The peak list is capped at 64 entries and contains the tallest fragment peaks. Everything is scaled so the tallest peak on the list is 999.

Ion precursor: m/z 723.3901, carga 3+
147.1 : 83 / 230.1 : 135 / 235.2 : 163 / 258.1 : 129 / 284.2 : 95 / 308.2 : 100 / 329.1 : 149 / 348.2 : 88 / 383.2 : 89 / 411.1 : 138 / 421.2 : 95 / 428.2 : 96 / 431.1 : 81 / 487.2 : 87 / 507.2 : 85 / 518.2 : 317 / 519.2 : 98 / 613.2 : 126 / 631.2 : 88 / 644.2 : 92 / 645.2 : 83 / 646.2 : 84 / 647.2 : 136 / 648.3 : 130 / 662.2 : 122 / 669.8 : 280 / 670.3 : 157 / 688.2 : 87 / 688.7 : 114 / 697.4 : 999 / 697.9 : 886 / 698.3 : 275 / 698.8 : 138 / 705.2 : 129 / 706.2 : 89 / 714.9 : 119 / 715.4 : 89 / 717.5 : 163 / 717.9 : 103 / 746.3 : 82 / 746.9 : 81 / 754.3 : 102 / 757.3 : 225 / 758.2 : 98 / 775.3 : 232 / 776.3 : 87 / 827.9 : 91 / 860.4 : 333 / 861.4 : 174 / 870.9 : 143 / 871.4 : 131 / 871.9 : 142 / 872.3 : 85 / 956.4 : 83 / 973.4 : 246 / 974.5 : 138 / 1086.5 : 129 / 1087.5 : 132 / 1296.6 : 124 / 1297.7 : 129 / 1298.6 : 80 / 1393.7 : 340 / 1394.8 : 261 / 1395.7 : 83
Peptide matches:
- QEAVSM[Oxidation]IPPLLLNVEPHHK, 99%
Chemical formula: C97H158N26O28S
Theoretical neutral mass: 2167.1460 Da
Cleavages seen: 16 of 18
Taxon: Mus musculus
Measured neutral mass: 2167.148 Da
Annotation:
y12^2 697.4
y12 1393.7
y7 860.4
y4 518.2
y12 iso1 1394.8
y8 973.4
b7 775.3
b7-H2O 757.3
y7 iso1 861.4
precursor-H2O^3 717.5
b3 329.1
y15^2 870.9
y8 iso1 974.5
b4-NH3 411.1
y5 647.2
a2 230.1
b2 258.1
y9 1086.5
y11 1296.6
b6 662.2
y4 iso1 519.2
b4 428.2
y2 284.2
y3 421.2
b6-H2O 644.2
y14^2 827.9
b7 iso1 776.3
a5 or y8^2 487.2
y8-NH3 or y17^2 956.4
y1 147.1
y6 746.3

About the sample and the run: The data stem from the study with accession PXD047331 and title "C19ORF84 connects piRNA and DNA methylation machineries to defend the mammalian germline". Derived from Mus musculus. Peptides were produced with trypsin as the protease. Fragment spectra were generated by HCD and measured on Orbitrap Fusion Lumos. MS2 resolution: low (0.5 m/z tolerance).